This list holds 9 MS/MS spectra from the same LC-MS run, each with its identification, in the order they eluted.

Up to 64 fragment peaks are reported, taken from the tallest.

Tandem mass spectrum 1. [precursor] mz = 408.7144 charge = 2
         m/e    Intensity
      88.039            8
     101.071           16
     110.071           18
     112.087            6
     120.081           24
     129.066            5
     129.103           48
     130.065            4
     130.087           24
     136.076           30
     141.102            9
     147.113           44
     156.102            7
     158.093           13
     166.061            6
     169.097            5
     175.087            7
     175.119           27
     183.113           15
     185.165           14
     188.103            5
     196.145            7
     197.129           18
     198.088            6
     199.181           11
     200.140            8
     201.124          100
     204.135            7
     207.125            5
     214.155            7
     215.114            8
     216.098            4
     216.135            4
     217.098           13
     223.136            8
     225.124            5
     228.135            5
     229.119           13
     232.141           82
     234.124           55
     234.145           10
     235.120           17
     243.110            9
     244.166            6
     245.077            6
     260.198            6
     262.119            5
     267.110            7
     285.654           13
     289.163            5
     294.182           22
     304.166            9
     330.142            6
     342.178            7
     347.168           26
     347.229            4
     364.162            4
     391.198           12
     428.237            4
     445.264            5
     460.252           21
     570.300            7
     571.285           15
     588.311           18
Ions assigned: 201.124: a2, 232.141: y2, 175.119: y1, 347.168: y3, 460.252: y4, 588.311: y5, 101.071: imm(Q), 571.285: y5-17, 158.093: y1-17, 229.119: b2, 215.114: y2-17, 88.039: a1, 330.142: y3-17, 112.087: imm(R-17)
Sequence: DLQIN[Deamidated]GR
Probability correct: 99%
Modifications: deamidation on N5
Elemental formula: C33H57N11O13
Backbone bonds with an ion: 5 of 6
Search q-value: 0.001
Neutral mass: 815.414 Da
Stretches of unproven order: D1-L2

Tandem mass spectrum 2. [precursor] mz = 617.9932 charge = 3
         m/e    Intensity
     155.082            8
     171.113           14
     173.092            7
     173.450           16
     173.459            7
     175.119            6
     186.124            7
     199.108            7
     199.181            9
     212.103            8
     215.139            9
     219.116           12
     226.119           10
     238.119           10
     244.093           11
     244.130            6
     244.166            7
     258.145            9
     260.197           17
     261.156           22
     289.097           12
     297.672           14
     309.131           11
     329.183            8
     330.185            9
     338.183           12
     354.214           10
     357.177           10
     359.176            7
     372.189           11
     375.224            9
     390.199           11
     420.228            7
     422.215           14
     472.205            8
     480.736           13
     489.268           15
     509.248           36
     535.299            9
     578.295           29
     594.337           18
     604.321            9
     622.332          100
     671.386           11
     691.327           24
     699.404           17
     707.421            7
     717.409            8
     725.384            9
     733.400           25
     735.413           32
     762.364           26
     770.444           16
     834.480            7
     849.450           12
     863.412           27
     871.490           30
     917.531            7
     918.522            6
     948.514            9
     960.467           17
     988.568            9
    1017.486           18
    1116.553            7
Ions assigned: 622.332: b6, 509.248: b5, 735.413: b7, 863.412: y8, 762.364: y7, 691.327: y6, 261.156: y2, 594.337: a6, 1017.486: y10, 960.467: y9, 489.268: y4, 422.215: internal-HGNI, 171.113: internal-PT-28, 480.736: y9^2, 338.183: b3, 244.093: internal-EN, 390.199: y3, 309.131: internal-HGN, 372.189: y3-18, 357.177: internal-PTAS, 988.568: b10, 604.321: b6-18, 155.082: internal-GP, 472.205: internal-PTASD, 717.409: b7-18, 173.092: internal-TA, 707.421: a7, 834.480: b8, 1116.553: y11, 199.108: internal-PT, 244.130: y2-17
Sequence: TVHGNIIVGPTASDVENK at M+1
Probability correct: 99%
Modifications: none
Elemental formula: C79H131N23O28
Backbone bonds with an ion: 12 of 17
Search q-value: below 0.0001
Neutral mass: 1850.958 Da (M+1 peak)
Stretches of unproven order: T1-H3, G4-N5, S13-D14, N17-K18

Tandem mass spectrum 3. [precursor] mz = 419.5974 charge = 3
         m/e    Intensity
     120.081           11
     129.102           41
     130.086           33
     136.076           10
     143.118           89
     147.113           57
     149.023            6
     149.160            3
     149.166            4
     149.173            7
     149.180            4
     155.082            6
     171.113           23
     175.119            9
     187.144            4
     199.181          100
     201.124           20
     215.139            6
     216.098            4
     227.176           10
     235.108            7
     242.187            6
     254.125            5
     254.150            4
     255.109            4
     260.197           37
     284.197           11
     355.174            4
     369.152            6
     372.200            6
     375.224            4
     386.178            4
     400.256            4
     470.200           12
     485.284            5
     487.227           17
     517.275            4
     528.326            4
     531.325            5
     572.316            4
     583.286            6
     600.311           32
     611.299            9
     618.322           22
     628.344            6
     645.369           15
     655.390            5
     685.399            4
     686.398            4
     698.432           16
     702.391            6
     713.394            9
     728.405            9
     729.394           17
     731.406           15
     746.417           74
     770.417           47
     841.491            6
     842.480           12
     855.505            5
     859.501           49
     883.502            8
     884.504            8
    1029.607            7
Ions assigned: 199.181: a2, 143.118: internal-IG-28, 746.417: y6, 147.113: y1, 859.501: y7, 129.102: y1-18, 260.197: y2, 130.086: y1-17, 171.113: internal-IG, 487.227: internal-TNRD, 729.394: y6-17, 645.369: y5, 842.480: y7-17, 284.197: b3, 227.176: b2, 728.405: y6-18, 1029.607: y9, 841.491: y7-18, 372.200: internal-TNR, 628.344: y5-17, 242.187: y2-18, 215.139: internal-IT, 485.284: internal-ITNR, 531.325: y4, 187.144: internal-IT-28, 375.224: y3, 216.098: internal-TN, 386.178: internal-NRD
Sequence: LIGIITNRDIK at M+1
Probability correct: 99%
Modifications: none
Elemental formula: C56H102N16O16
Backbone bonds with an ion: 9 of 10
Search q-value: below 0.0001
Neutral mass: 1255.770 Da (M+1 peak)
Stretches of unproven order: none

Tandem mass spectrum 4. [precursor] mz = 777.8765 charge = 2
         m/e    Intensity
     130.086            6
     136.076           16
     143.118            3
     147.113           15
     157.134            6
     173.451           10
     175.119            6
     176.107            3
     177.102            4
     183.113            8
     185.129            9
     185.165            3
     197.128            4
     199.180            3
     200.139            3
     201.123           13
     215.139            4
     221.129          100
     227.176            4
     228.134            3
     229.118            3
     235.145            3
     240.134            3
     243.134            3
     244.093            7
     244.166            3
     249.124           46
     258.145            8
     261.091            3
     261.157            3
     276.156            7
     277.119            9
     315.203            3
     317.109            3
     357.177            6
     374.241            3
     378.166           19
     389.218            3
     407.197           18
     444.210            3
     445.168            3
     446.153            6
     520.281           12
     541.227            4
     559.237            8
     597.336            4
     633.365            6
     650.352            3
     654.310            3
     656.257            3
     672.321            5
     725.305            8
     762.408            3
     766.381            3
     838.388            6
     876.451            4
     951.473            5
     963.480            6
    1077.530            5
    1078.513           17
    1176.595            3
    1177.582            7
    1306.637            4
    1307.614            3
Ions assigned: 221.129: a2, 249.124: b2, 378.166: b3, 407.197: y3, 1078.513: y9, 147.113: y1, 201.123: internal-EV-28, 520.281: y4, 277.119: internal-FE, 258.145: y2-18, 276.156: y2, 1177.582: y10, 244.093: internal-NE, 130.086: y1-17, 446.153: internal-N[Deamidated]SNE, 963.480: y8, 357.177: internal-NEL, 633.365: y5, 876.451: y7, 227.176: internal-LI, 215.139: internal-EL-28, 762.408: y6, 229.118: internal-EV, 199.180: internal-LI-28, 243.134: internal-EL, 444.210: internal-SNEL, 317.109: internal-N[Deamidated]SN, 261.091: internal-ME
Sequence: TFEVN[Deamidated]SNELIMEK
Probability correct: 95%
Modifications: deamidation on N5
Elemental formula: C67H107N15O25S
Backbone bonds with an ion: 11 of 12
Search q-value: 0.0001
Neutral mass: 1553.738 Da
Stretches of unproven order: T1-F2

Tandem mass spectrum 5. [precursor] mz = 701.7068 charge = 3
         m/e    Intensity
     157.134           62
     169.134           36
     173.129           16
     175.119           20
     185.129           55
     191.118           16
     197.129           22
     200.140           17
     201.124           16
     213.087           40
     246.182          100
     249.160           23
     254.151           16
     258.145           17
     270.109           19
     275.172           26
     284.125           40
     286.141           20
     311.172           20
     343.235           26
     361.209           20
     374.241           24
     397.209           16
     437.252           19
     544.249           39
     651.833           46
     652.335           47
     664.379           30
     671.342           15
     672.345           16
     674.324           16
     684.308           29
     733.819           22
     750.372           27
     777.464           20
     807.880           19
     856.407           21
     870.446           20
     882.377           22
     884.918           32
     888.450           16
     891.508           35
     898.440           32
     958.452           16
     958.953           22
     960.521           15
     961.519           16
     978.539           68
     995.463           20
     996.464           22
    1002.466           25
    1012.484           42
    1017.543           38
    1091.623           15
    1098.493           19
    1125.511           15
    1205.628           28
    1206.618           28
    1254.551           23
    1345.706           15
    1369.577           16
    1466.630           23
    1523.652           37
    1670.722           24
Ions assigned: 978.539: y8, 1012.484: b10, 544.249: b5, 891.508: y7, 898.440: b9, 664.379: y5, 684.308: b7-18, 996.464: b10-17 M+1, 777.464: y6, 311.172: internal-PVN, 995.463: b10-17, 870.446: a9, 175.119: y1, 437.252: y3, 961.519: y8-17, 1091.623: y9, 960.521: y8-18
Sequence: RGNTN[Deamidated]GTPVNLSNLNIYVR
Probability correct: 85%
Also possible: RGN[Deamidated]TNGTPVNLSNLNIYVR, 10%
Modifications: deamidation on N5
Elemental formula: C89H147N29O30
Backbone bonds with an ion: 9 of 18
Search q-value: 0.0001
Neutral mass: 2102.099 Da
Stretches of unproven order: R1-N5, G6-V9, N15-I16, Y17-V18

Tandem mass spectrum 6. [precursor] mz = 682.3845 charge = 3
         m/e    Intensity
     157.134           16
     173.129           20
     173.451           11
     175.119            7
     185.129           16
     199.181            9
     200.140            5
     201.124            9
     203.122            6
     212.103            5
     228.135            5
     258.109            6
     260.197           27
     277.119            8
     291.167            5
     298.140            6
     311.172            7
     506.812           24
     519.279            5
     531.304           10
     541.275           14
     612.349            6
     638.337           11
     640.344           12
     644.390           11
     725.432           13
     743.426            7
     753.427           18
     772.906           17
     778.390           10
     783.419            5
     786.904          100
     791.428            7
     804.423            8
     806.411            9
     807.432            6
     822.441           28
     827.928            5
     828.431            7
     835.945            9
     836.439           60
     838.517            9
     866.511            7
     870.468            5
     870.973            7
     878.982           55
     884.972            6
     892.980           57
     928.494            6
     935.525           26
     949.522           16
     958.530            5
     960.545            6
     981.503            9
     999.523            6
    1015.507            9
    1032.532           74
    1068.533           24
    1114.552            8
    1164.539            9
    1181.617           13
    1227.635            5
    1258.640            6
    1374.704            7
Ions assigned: 786.904: b13^2, 1032.532: b8, 836.439: b14^2, 892.980: b15^2, 260.197: y2, 935.525: y16-18^2, 506.812: y9^2, 949.522: b16^2, 644.390: b5, 638.337: b10^2, 531.304: b4, 778.390: b13-17^2, 1015.507: b8-17, 804.423: b6, 828.431: b14-17^2 M+1, 1258.640: b10-17, 612.349: y11-17^2, 298.140: internal-PAE, 200.140: internal-IN-28, 228.135: internal-IN, 827.928: b14-17^2
Sequence: RFINIC[Carbamidomethyl]IDSRPAEVLLK at M+1
Probability correct: 99%
Modifications: carbamidomethylation on C6
Elemental formula: C91H154N26O25S
Backbone bonds with an ion: 9 of 16
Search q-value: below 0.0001
Neutral mass: 2044.132 Da (M+1 peak)
Stretches of unproven order: R1-N4, I7-D8, S9-R10, P11-E13

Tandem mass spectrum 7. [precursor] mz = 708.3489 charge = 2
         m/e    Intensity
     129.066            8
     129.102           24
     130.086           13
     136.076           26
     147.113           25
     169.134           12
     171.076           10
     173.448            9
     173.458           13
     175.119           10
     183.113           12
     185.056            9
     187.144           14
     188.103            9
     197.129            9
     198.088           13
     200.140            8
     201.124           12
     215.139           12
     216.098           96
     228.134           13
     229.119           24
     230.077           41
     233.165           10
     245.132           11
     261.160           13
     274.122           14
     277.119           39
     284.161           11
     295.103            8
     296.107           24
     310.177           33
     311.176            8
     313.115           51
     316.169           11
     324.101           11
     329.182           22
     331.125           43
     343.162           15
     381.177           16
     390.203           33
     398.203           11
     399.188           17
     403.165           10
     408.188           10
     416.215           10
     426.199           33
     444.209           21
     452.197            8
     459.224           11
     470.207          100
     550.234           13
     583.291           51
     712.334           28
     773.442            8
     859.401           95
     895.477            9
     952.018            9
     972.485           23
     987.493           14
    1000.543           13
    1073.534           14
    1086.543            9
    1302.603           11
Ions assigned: 470.207: y3, 859.401: y6, 583.291: y4, 313.115: internal-N[Deamidated]NT-18, 331.125: internal-N[Deamidated]NT, 390.203: internal-IFE, 426.199: b4-18, 310.177: y2, 712.334: y5, 136.076: imm(Y), 147.113: y1, 229.119: b2, 129.102: y1-18, 972.485: y7, 329.182: internal-NTI, 444.209: b4, 343.162: b3, 1073.534: y8, 550.234: internal-FEIC[Carbamidomethyl], 130.086: y1-17, 201.124: a2, 1302.603: y10, 416.215: a4, 403.165: internal-EIC[Carbamidomethyl], 452.197: y3-18
Sequence: IN[Deamidated]NTIFEIC[Carbamidomethyl]YK
Probability correct: 85%
Also possible: INN[Deamidated]TIFEIC[Carbamidomethyl]YK, 10%
Modifications: deamidation on N2 and carbamidomethylation on C9
Elemental formula: C64H98N14O20S
Backbone bonds with an ion: 10 of 10
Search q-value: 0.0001
Neutral mass: 1414.683 Da
Stretches of unproven order: none

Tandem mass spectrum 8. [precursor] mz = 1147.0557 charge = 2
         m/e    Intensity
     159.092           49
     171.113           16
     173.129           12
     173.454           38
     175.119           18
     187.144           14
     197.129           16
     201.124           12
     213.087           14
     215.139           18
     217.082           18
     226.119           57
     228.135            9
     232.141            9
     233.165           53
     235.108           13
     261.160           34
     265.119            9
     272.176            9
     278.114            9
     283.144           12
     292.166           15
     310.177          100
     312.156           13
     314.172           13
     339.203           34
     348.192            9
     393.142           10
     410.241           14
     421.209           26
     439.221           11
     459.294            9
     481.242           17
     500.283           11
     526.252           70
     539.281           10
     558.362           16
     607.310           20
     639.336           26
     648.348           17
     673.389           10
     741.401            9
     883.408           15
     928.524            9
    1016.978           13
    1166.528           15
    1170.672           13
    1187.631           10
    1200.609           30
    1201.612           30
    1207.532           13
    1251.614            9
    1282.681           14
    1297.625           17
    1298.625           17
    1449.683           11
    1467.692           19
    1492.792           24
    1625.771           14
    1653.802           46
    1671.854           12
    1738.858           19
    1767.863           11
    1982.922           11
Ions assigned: 310.177: y2, 526.252: y4, 233.165: a2, 159.092: imm(W), 261.160: b2, 639.336: y5, 421.209: y3-18, 1467.692: b12, 292.166: y2-18, 1166.528: b9, 1282.681: y10, 439.221: y3, 1449.683: b12-18, 1982.922: b16, 393.142: internal-YND
Sequence: LFYNDQNDRISTWISEYK at M+1
Probability correct: 90%
Modifications: none
Elemental formula: C104H150N26O33
Backbone bonds with an ion: 8 of 17
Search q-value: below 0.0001
Neutral mass: 2292.097 Da (M+1 peak)
Stretches of unproven order: L1-F2, Y3-D8, I10-T12, Y17-K18

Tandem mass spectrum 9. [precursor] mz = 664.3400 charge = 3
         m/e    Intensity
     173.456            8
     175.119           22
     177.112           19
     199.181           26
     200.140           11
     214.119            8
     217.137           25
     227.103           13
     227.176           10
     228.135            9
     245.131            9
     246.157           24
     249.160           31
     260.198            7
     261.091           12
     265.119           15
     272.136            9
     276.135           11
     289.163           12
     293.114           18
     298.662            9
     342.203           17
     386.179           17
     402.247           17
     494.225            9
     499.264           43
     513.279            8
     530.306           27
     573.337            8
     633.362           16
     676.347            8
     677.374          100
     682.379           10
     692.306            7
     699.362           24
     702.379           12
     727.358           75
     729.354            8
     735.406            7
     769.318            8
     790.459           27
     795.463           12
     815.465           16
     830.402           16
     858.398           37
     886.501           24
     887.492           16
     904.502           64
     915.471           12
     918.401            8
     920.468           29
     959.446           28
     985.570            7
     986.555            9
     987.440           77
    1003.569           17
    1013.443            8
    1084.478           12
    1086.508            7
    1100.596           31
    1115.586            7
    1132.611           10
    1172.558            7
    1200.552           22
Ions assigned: 677.374: y5, 987.440: b8, 727.358: b6, 904.502: y7, 499.264: b4, 858.398: b7, 959.446: a8, 790.459: y6, 530.306: y4, 699.362: a6, 175.119: y1, 1200.552: b10, 1003.569: y8, 386.179: b3, 402.247: y3, 830.402: a7, 261.091: internal-ME, 289.163: y2, 200.140: internal-NI-28, 276.135: internal-FQ, 1132.611: y9, 272.136: y2-17, 298.662: b5^2, 228.135: internal-NI, 494.225: b8^2, 214.119: internal-VN, 513.279: y4-17, 1172.558: a10, 1115.586: y9-17, 1086.508: b9
Sequence: NRDLPMMEVNIFQLNR at M+1
Probability correct: 99%
Modifications: none
Elemental formula: C85H140N26O25S2
Backbone bonds with an ion: 13 of 15
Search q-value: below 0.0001
Neutral mass: 1989.998 Da (M+1 peak)
Stretches of unproven order: N1-D3

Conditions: Material from Fusobacterium nucleatum subsp. nucleatum ATCC 23726 was analysed. The sample: strain: ATCC 23726; material: cells; genome: NZ_CP028109.1. The proteins underwent trypsin digestion. MS instrument: Orbitrap Fusion | fragmentation: HCD.